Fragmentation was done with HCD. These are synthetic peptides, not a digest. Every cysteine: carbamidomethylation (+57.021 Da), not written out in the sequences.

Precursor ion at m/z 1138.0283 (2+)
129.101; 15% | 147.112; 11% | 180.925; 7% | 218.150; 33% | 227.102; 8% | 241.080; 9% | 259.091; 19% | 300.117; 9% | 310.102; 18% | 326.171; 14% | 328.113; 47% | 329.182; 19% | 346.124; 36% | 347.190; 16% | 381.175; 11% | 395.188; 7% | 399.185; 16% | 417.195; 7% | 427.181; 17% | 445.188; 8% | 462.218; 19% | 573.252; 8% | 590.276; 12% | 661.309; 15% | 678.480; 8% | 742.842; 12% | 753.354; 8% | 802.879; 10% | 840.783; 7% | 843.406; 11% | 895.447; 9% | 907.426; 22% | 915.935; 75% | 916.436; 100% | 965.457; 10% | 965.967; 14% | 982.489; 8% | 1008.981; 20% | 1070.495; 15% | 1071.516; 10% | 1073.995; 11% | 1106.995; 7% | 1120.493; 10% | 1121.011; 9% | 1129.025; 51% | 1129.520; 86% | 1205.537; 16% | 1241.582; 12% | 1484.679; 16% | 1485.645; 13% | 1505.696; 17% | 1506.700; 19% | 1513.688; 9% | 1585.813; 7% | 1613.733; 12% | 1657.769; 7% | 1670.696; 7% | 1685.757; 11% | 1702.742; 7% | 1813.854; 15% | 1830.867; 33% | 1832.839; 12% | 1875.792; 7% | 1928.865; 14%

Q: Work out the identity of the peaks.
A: 147.112: y1 +K, 218.150: y2 +A, 347.190: y3 +E, 462.218: y4 +D, 590.276: y5 +Q, 661.309: y6 +A, 1205.537: y11, 1505.696: y14 +GSR, 753.354: y14++, 802.879: y15++ +V, 1830.867: y17 +PE, 915.935: y17++, 965.457: y18++ +V, 1008.981: y19++ +S, 259.091: b2 +EE, 346.124: b3 +S, 445.188: b4 +V, 1070.495: b10, 1513.688: b14, 1685.757: b16 +TA, 843.406: b16++, 1813.854: b17 +Q, 907.426: b17++, 1928.865: b18 +D, 129.101: y1-H2O, 329.182: y3-H2O, 573.252: y5-NH3, 241.080: b2-H2O, 328.113: b3-H2O, 427.181: b4-H2O, 417.195: a4, 1657.769: a16, 1129.025: parent-H2O++, 1129.520: parent-NH3++, 227.102: PE internal, 326.171: VPE internal, 916.436: y17++ iso1, 1506.700: y14 iso1

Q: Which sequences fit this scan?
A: EESVPEVGSRPCVSTAQDEAK - 0.99

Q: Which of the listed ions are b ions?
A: b2, b3, b4, b10, b14, b16, b17 and b18.